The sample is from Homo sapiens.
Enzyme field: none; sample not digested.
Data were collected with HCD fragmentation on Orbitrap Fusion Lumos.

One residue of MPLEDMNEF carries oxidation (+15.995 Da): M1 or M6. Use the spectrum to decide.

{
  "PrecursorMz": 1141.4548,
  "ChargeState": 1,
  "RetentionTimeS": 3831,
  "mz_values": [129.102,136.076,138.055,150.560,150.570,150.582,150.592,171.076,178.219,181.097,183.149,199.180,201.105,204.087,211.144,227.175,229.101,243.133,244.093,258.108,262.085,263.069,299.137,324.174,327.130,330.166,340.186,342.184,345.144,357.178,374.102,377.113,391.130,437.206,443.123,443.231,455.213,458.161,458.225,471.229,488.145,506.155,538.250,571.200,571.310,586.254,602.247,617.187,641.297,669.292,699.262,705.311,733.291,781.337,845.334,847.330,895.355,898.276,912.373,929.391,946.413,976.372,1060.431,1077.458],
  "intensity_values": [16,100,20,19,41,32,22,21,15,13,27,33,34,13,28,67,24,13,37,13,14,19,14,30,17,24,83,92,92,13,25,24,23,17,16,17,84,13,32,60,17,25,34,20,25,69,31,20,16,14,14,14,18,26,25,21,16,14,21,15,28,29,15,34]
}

The ion evidence from b3 at 342.184, b4 at 471.229 and b5 at 586.254 matches a modified M6 and not a modification on M1. Answer: M6 (MPLEDM[+15.9949]NEF).

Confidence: very strong, 99%
Assignments:
342.184,b3
586.254,b5
471.229,b4
1077.458,p-64
201.105,a2
976.372,b8
946.413,y8-64
229.101,b2
912.373,b8-64
847.330,b7
733.291,b6
443.231,a4
895.355,y7-18
669.292,b6-64